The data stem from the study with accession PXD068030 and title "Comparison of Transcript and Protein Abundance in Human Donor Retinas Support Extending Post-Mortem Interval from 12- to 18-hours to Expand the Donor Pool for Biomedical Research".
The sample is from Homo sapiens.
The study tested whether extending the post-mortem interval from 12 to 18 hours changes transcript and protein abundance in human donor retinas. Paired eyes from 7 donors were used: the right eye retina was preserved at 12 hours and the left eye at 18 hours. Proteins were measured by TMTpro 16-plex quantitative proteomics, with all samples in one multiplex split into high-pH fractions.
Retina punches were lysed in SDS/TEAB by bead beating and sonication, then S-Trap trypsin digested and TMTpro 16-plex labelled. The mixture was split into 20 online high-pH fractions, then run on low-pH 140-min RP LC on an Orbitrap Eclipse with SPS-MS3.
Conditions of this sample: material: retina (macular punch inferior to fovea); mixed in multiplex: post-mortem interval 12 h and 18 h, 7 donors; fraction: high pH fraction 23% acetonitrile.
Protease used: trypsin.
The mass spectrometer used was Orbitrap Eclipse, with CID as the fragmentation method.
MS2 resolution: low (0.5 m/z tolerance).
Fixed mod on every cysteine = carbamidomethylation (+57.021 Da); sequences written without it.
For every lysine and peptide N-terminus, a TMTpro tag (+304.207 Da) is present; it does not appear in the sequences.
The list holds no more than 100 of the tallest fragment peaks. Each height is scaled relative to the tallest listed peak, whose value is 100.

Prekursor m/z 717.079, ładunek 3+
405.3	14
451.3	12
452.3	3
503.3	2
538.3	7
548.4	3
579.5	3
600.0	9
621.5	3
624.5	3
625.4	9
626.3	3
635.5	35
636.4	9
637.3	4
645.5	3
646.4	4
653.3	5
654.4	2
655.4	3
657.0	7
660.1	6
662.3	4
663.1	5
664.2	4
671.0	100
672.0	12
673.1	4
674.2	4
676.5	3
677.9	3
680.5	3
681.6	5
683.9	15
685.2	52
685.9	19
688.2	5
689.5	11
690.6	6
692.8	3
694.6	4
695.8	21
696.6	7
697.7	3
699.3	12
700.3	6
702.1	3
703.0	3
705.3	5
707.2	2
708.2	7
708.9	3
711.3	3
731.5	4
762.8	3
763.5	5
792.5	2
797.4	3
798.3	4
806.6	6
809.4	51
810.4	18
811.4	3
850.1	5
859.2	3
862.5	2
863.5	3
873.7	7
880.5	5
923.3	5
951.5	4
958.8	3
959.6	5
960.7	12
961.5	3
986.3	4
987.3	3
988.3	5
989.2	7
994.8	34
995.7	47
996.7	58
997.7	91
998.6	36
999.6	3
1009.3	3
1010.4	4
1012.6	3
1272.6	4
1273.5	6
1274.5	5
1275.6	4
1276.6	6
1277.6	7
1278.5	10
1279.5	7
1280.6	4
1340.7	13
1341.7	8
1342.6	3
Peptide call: VQRPPSAASAAPSSSK, probability 0.99
Mods: only the fixed ones
Elemental formula: C80[13C]14H159N23[15N]4O29
Share of listed intensity explained: 28%
Backbone bonds with an ion: 6 of 15
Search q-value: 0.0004
Protein match: Nucleoporin NUP188 (NUP188, Q5SRE5)
Residues the ladder does not order: V1-S9, P12-S13
Peak annotations: y5++ = 405.3 | y1 = 451.3 | y1 iso1 = 452.3 | y2 = 538.3 | b9++ = 600.0 | y3 = 625.4 | y3 iso1 = 626.3 | b10++ = 635.5 | b11++ = 671.0 | y5 = 809.4 | y5 iso1 = 810.4 | y6 = 880.5 | b11 = 1340.7 | b11 iso1 = 1341.7